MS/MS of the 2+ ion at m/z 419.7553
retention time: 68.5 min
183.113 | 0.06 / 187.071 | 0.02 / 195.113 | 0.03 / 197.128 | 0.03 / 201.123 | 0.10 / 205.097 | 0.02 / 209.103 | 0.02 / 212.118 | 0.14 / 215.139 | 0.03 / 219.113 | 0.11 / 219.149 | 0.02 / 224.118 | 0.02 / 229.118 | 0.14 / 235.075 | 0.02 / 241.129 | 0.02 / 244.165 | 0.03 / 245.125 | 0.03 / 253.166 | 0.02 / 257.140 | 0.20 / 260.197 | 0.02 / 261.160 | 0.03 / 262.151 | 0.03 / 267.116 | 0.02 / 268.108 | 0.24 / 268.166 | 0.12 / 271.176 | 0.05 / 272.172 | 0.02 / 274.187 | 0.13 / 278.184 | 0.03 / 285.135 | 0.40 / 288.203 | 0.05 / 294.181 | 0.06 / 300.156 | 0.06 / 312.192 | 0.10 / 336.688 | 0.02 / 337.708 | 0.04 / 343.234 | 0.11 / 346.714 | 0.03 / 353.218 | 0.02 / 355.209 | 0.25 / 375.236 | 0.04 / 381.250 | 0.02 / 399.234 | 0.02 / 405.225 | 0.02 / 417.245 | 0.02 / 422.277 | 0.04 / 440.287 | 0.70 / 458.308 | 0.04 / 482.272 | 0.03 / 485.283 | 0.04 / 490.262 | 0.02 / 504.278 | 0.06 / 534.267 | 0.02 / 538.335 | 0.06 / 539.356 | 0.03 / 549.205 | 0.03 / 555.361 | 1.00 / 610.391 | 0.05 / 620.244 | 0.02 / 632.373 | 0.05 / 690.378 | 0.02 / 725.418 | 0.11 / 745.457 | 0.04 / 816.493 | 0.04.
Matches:
#1 IDAVPPVK (confidence 99%)
Chemical formula: C39H67N9O11
Theoretical neutral mass: 837.4960 Da
Precursor error: +0.1 ppm
Share of listed intensity explained: 28%
Taxon: Chlorobaculum tepidum
Stretches of unproven order: P6-K8
Peaks accounted for: 201.123 (a2); 229.118 (b2); 268.166 (internal AVP); 294.181 (internal VPP); 300.156 (b3); 343.234 (y3); 422.277 (y4-H2O); 440.287 (y4); 539.356 (y5); 610.391 (y6); 725.418 (y7)

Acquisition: The sample material stems from Chlorobaculum tepidum TLS. The sample: material: whole cell lysate; time: 40 hours post incubation. The sample was digested using trypsin. Fragmentation | HCD.